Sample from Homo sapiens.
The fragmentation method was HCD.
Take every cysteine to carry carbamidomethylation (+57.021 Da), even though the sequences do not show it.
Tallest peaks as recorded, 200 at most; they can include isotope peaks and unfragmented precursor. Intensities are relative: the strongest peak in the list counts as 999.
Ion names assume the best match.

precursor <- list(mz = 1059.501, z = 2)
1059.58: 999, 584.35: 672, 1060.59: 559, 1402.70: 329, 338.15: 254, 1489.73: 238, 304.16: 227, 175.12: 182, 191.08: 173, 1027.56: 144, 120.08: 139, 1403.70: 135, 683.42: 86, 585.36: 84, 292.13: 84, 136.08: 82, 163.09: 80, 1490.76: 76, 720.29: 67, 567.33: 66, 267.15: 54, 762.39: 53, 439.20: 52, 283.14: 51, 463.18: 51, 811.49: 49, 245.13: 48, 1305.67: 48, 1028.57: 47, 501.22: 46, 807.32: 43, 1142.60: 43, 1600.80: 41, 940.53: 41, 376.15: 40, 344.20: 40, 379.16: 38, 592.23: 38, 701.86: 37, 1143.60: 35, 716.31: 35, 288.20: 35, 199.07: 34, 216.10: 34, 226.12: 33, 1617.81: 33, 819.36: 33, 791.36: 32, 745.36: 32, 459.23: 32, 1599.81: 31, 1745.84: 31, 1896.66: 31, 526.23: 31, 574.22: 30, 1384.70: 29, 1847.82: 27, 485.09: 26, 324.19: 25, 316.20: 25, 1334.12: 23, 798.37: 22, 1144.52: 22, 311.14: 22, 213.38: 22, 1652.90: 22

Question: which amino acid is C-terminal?
R, arginine.

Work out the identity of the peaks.
175.12 = y1, 288.20 = y2, 584.35 = y5, 683.42 = y6, 811.49 = y7, 940.53 = y8, 1027.56 = y9, 1142.60 = y10, 1402.70 = y12, 701.86 = y12(2+), 1489.73 = y13, 745.36 = y13(2+), 1617.81 = y14, 191.08 = b1, 338.15 = b2, 501.22 = b3, 716.31 = b5, 567.33 = y5-17, 1384.70 = y12-18, 163.09 = a1, 216.10 = internal-QS, 226.12 = internal-PQ, 283.14 = internal-FY-28, 292.13 = internal-YQ, 311.14 = internal-FY, 376.15 = internal-PYD, 379.16 = internal-YQS, 439.20 = internal-FYQ, 463.18 = internal-SPYD, 526.23 = internal-FYQS, 592.23 = internal-PYDSE, 720.29 = internal-PYDSEQ, 120.08 = imm. F, 136.08 = imm. Y, 585.36 = y5 M+1, 1028.57 = y9 M+1, 1143.60 = y10 M+1, 1403.70 = y12 M+1

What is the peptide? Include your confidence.
- (+43.01)-FFYQSPYDSEQVPQALR (0.99)

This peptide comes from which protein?
Neutrophil cytosol factor 4 (NCF4, Q15080), residues 132 to 148.

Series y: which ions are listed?
y1, y2, y5, y6, y7, y8, y9, y10, y12, y13 and y14.